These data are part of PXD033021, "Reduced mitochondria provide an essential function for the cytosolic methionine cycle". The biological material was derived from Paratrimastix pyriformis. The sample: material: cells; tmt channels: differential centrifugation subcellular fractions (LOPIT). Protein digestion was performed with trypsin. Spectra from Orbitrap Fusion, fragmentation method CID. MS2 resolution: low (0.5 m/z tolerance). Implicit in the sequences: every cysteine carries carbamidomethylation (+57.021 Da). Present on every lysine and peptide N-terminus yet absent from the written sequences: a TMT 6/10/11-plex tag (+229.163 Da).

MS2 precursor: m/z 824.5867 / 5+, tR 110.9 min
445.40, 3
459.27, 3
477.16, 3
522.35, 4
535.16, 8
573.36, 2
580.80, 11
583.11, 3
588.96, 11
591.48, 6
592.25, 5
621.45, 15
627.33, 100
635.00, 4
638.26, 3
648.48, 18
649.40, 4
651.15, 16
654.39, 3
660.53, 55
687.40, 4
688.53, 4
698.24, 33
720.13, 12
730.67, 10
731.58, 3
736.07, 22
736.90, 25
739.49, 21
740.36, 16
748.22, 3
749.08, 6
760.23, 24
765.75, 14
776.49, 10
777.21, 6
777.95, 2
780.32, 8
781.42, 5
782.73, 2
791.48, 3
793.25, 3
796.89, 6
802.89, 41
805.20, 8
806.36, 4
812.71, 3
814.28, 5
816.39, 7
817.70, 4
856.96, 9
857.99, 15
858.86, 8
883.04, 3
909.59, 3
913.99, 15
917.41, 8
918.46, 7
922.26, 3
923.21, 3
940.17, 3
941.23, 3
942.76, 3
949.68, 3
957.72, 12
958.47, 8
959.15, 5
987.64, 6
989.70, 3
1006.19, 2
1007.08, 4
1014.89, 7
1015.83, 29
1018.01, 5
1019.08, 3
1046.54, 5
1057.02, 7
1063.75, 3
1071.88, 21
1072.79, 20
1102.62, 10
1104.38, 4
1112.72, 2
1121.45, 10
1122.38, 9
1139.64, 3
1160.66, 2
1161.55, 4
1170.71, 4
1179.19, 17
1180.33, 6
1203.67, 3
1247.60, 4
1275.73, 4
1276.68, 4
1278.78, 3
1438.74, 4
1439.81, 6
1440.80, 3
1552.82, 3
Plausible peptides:
* SGAQNEHDNLVTMHDVLDAQYLYDNEHEEAYLR (prob. 99%)
Calculated mass: 4117.8915 Da; Share of listed intensity explained: 23%; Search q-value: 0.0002; Source protein: Centromere/microtubule-binding protein cbf5 (PAPYR_3224, A0ABQ8UN45); Measured neutral mass: 4117.897 Da
Assignments: 522.35 is y(4), 651.15 is y(5), 780.32 is y(6), 917.41 is y(7), 1046.54 is y(8), 1160.66 is y(9), 580.80 is y(9)(2+), 1438.74 is y(11), 720.13 is y(11)(2+), 776.49 is y(12)(2+), 857.99 is y(13)(2+), 957.72 is y(15)(2+), 1071.88 is y(17)(2+), 1121.45 is y(18)(2+), 445.40 is b(3), 573.36 is b(4), 687.40 is b(5), 816.39 is b(6), 535.16 is b(8)(2+), 648.48 is b(10)(2+), 736.07 is b(18)(3+), 856.96 is b(21)(3+), 781.42 is y(6) 13C